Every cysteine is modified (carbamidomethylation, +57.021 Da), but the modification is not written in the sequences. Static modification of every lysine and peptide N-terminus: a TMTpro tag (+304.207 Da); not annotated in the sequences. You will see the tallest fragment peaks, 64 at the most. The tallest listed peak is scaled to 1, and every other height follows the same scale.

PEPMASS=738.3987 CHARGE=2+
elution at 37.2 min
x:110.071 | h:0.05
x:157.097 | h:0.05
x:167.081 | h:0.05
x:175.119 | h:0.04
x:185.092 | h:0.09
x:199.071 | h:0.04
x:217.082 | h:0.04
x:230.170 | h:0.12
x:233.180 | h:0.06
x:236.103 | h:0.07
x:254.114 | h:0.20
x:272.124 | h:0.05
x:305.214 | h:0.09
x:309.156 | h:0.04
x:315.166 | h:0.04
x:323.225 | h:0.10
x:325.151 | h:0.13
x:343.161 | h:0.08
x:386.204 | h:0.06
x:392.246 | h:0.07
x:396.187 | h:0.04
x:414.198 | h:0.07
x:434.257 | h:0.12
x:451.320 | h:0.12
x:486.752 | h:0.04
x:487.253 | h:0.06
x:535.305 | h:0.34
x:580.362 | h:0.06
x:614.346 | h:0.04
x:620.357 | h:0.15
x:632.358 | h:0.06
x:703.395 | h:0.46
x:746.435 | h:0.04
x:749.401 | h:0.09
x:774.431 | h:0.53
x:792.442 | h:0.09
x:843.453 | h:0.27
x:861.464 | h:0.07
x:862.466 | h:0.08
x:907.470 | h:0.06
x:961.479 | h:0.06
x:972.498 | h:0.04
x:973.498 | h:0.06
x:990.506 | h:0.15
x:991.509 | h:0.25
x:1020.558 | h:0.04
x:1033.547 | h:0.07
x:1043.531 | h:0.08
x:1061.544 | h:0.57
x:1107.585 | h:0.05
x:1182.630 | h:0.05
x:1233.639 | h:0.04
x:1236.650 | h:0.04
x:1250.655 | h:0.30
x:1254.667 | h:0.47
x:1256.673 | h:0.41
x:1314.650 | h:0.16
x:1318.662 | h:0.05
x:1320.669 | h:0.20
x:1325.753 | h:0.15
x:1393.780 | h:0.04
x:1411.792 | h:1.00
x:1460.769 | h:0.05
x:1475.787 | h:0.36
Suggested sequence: SLDEM(ox)EK (confidence 90%)
PTMs: oxidation on M5
Theoretical neutral mass: 1474.7834 Da
Share of listed intensity explained: 13%
Backbone bonds with an ion: 5 of 6
Precursor neutral mass: 1474.783 Da
Order not shown by the fragments: L2-D3
Peak identities:
- precursor, 1475.787
- b3, 620.357
- y1, 451.320
- cleaved tag, 305.214
- b4, 749.401
- y4-CH4SO, 792.442
- b1, 392.246
- y5-CH4SO, 907.470
- b6-CH4SO, 961.479
- y2, 580.362
- y6-CH4SO, 1020.558

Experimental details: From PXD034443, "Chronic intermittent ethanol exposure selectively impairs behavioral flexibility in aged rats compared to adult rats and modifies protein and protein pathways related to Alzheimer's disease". Origin (species): Rattus norvegicus. Sample details: material: hippocampus; time: young adult (8 weeks old at start); tmt mix: ethanol gavage and water gavage rats; fraction: 16. Digested with trypsin. MS instrument: Q Exactive HF.